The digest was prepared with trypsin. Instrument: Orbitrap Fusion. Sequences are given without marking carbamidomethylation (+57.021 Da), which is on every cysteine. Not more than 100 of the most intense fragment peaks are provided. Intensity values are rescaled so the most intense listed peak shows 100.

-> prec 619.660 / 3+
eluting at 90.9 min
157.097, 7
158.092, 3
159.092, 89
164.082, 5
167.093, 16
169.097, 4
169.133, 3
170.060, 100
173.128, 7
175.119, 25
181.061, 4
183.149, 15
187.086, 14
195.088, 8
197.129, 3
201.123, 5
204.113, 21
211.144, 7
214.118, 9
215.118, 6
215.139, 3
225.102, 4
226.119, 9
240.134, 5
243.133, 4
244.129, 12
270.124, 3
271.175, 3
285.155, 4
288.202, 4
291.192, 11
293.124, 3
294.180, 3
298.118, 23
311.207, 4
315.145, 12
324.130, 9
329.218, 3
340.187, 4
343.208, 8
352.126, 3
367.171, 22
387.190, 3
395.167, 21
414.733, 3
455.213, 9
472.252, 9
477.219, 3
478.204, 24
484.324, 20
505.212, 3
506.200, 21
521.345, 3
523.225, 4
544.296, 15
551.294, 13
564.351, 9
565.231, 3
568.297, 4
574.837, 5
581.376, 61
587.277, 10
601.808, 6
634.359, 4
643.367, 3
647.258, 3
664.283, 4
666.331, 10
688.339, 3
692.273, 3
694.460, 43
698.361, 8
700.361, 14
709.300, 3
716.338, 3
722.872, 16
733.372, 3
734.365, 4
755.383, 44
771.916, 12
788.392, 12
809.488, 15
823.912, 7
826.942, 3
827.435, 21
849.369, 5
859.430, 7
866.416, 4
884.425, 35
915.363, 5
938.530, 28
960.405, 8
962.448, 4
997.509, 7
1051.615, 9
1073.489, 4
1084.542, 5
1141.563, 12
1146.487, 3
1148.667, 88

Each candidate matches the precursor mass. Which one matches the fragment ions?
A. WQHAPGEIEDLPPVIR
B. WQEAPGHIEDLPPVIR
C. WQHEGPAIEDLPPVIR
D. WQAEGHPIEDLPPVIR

Answer: D

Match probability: 0.99
Assigned peaks: 158.09 is y1-NH3; 159.09 is imm W; 167.09 is internal GH-CO; 169.13 is internal PV-CO; 175.12 is y1; 183.15 is internal PI-CO; 195.09 is internal GH; 197.13 is internal PV; 211.14 is internal PI; 215.14 is internal IE-CO; 243.13 is internal IE; 271.18 is y2-NH3; 288.20 is y2; 291.19 is y5^2; 294.18 is internal PPV; 298.12 is b2-NH3; 315.15 is b2; 324.13 is internal EGH; 340.19 is internal PIE; 395.17 is b7-NH3^2; 455.21 is internal PIED; 484.32 is y4; 564.35 is y5-NH3; 568.30 is internal PIEDL; 574.84 is y10^2; 581.38 is y5; 634.36 is y11-H2O^2; 643.37 is y11^2; 692.27 is b6-NH3; 694.46 is y6; 709.30 is b6; 771.92 is y14^2; 809.49 is y7; 826.94 is y15-H2O^2; 827.44 is y15-NH3^2; 938.53 is y8; 1051.62 is y9; 1146.49 is b10-NH3; 1148.67 is y10